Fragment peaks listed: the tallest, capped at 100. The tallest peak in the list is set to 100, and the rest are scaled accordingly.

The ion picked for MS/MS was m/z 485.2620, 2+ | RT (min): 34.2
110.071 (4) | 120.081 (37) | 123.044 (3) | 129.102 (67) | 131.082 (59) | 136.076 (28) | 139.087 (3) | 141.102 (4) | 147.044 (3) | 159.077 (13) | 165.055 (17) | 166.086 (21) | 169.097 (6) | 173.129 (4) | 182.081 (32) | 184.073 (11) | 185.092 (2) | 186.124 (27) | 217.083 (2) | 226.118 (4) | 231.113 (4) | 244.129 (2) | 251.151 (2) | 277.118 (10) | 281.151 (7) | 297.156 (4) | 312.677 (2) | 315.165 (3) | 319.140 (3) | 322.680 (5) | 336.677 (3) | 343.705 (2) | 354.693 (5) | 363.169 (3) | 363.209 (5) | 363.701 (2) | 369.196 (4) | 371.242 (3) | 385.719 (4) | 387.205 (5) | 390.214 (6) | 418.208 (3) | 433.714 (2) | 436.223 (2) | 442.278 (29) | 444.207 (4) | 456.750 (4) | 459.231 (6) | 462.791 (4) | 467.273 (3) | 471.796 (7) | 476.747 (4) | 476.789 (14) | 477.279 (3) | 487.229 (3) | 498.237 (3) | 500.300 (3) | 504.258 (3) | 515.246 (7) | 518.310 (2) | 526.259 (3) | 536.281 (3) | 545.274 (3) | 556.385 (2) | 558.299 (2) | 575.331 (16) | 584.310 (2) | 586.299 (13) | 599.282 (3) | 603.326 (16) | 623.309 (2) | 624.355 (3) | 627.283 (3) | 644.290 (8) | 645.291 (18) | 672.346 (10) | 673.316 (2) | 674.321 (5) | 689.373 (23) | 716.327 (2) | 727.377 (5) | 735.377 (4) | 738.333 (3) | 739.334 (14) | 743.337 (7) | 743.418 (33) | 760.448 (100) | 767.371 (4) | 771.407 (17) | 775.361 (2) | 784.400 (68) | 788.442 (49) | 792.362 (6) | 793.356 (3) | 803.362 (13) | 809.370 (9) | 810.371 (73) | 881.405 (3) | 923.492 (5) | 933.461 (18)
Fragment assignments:
mz,ion
182.081,y1 +Y
281.151,y2 +V
599.282,y5 +FGN
727.377,y6 +K
784.400,y7 +G
456.750,y8++ +K
186.124,b2 +GK
371.242,b4 +GK
518.310,b5 +F
575.331,b6 +G
689.373,b7 +N
788.442,b8 +V
767.371,y7-NH3
169.097,b2-NH3
226.118,b3-NH3
500.300,b5-H2O
558.299,b6-NH3
672.346,b7-NH3
336.677,b7-NH3++
385.719,b8-H2O++
760.448,a8
476.747,p-NH3++
319.140,internal FGN
390.214,internal GKFG
418.208,internal FGNV
120.081,F immonium
136.076,Y immonium
Ranked matches:
- GKGKFGNVY - 0.99
Matched intensity: 41% | Backbone bonds with an ion: 8 of 8 | Observed mass: 968.509 Da

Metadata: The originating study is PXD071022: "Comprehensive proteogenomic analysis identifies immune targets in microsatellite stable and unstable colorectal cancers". Taxon: Homo sapiens. The sample: material: primary tumor tissue (colon); clinical group: colorectal adenocarcinoma; extract: HLA class I peptides (W6/32 immunoprecipitation). Digestion: none; peptides measured without protease treatment. Measurements were performed with Orbitrap Ascend as the instrument.